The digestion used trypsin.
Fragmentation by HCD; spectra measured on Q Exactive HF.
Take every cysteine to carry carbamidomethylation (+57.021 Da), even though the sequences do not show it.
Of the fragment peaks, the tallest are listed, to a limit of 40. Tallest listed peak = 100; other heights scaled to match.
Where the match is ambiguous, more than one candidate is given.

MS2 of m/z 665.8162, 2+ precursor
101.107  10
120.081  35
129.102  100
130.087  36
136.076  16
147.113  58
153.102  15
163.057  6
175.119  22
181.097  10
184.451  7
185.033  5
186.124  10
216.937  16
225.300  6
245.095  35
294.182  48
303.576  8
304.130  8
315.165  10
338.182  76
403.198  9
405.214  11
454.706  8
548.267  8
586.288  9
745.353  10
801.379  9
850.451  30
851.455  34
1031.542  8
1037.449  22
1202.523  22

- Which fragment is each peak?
  y1 at 147.113, y2 at 294.182, y4 at 586.288, y6 at 801.379, y10 at 1202.523, b2 at 186.124, b3 at 315.165, b7 at 745.353, b8(2+) at 454.706, b9 at 1037.449, y1-H2O at 129.102, y1-NH3 at 130.087, y3-H2O at 405.214, a1 at 101.107, imm(F) at 120.081, imm(Y) at 136.076

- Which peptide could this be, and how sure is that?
  #1 KGESQTNYEFK (confidence 0.99)

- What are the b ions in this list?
  b2, b3, b7, b8 and b9.

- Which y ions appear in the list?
  y1, y2, y4, y6 and y10.